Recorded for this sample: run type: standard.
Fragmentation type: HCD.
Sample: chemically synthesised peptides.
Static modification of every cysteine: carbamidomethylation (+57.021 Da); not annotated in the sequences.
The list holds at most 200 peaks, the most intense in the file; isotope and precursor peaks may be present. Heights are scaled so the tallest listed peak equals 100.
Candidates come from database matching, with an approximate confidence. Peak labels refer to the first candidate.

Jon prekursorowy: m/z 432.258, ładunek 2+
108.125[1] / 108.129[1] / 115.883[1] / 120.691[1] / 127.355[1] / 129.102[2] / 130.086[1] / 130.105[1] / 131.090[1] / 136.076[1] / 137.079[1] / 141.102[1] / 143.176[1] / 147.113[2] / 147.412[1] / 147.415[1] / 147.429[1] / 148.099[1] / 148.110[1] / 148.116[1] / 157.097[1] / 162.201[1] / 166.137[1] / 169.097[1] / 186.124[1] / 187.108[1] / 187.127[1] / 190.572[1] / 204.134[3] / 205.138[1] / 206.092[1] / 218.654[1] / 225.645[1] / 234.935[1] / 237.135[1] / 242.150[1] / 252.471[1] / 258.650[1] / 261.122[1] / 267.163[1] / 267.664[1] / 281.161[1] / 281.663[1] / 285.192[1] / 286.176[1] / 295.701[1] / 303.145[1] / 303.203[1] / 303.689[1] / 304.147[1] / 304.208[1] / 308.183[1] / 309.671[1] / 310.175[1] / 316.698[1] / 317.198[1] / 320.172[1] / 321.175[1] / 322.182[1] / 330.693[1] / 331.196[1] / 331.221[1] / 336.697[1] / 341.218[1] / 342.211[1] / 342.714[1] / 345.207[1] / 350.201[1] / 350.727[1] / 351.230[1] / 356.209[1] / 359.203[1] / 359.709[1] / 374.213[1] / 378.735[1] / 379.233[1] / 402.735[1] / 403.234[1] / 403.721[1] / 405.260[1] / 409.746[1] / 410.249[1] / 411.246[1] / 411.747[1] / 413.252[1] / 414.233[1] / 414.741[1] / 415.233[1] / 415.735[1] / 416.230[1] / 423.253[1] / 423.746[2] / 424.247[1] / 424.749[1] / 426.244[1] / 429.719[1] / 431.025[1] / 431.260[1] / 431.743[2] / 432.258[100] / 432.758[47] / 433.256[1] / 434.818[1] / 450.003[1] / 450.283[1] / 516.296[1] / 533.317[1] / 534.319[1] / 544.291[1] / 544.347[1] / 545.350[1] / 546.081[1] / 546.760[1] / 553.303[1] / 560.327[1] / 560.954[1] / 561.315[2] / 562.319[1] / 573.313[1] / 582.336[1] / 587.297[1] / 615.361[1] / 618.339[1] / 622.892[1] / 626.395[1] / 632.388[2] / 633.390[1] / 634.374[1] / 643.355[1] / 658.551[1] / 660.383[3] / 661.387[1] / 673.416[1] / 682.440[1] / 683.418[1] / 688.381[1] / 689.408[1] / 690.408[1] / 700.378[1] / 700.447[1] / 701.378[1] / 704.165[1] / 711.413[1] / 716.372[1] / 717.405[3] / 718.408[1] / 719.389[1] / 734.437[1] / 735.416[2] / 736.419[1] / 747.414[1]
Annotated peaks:
129.102 y1-18
130.086 y1-17
130.105 y1-18+i
131.090 y1-17+i
136.076 immonium Y
137.079 immonium Y+i
147.113 y1
157.097 internal VG
186.124 y2-18
187.108 y2-17
187.127 y2-18+i
204.134 y2
205.138 y2+i
242.150 internal IQ
281.161 b4^2
281.663 b4^2+i
285.192 y3-18
286.176 y3-17
303.145 b2-17
303.203 y3
304.147 b2-17+i
304.208 y3+i
320.172 b2
321.175 b2+i
322.182 b5-17^2
330.693 b5^2
331.196 b5^2+i
341.218 internal IQV
342.211 y6-17^2
342.714 y6-17^2+i
350.201 b6-18^2
350.727 y6^2
351.230 y6^2+i
359.203 b6^2
359.709 b6^2+i
405.260 a3
413.252 y4-18
414.233 y4-17
416.230 b3-17
423.253 precursor-18^2
423.746 precursor-17^2
424.247 precursor-17^2+i
424.749 precursor-17^2+2i
432.258 precursor^2
432.758 precursor^2+i
433.256 precursor^2+2i
533.317 a4
534.319 a4+i
544.291 b4-17
544.347 y5
545.350 y5+i
561.315 b4
562.319 b4+i
632.388 a5
633.390 a5+i
643.355 b5-17
660.383 b5
661.387 b5+i
683.418 y6-17
689.408 a6
690.408 a6+i
700.378 b6-17
700.447 y6
701.378 b6-17+i
717.405 b6
718.408 b6+i
Best match: YRIQVGK
Chance of being right: 0.95
Modified residues: none
Monoisotopic mass: 862.5025 Da
Measured neutral mass: 862.501 Da